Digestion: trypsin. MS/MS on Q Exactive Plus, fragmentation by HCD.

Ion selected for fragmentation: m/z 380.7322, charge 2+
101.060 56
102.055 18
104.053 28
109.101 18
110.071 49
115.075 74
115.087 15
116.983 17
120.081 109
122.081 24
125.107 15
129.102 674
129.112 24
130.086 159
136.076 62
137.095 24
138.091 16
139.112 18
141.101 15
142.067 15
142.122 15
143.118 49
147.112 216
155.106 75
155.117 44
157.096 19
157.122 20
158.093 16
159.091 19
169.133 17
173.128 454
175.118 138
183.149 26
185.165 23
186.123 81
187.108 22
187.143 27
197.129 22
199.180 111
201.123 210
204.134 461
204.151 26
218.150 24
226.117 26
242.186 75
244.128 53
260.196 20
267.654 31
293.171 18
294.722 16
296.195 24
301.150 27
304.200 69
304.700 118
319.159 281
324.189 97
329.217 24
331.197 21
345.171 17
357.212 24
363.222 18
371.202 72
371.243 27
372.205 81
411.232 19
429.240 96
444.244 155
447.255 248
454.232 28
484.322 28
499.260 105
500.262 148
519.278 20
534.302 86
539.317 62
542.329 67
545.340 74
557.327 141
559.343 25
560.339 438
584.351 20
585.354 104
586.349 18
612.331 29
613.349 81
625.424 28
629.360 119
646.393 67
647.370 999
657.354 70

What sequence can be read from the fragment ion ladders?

The precursor at m/z 380.7322, charge 2+, has a neutral mass of 759.450 Da.

y ions read from the C-terminal end; the starting point is water plus a proton (19.018):
y1 147.112: +128.094 = K
y2 204.134: +57.022 = G
y3 319.159: +115.025 = D
y4 447.255: +128.096 = K
y5 560.339: +113.084 = L/I
y6 647.370: +87.031 = S
Delta (MH+ - last y): 113.09 = L/I

b series (read from the N-terminus; start 1.007, a proton):
b2 201.123: +200.116 = possibly L/I + S, or T + V (order not shown)
b 557.327: +356.204 = unidentified residues
From the end of the b ladder to the whole peptide (MH+, less water): 185.12 = possibly G + K (order not shown)

Match = LSLKDGK, mass (calc.) = 759.449 Da. Telling L from I takes more than these masses.

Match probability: 99%
What each peak is:
y6	647.37
y1-H2O	129.10
y2	204.13
a2	173.13
y5	560.34
y3	319.16
y4	447.26
y1	147.11
b2	201.12
y1-NH3	130.09
internal SLKD	444.24
b5	557.33
y6-H2O	629.36
y6 2+	324.19
y4-H2O	429.24
y2-H2O	186.12
internal LK	242.19
y5-H2O	542.33
b5-H2O	539.32
internal KD	244.13
y3-H2O	301.15
internal LKD	357.21
b3-H2O	296.20
internal SLK	329.22
y2-NH3	187.11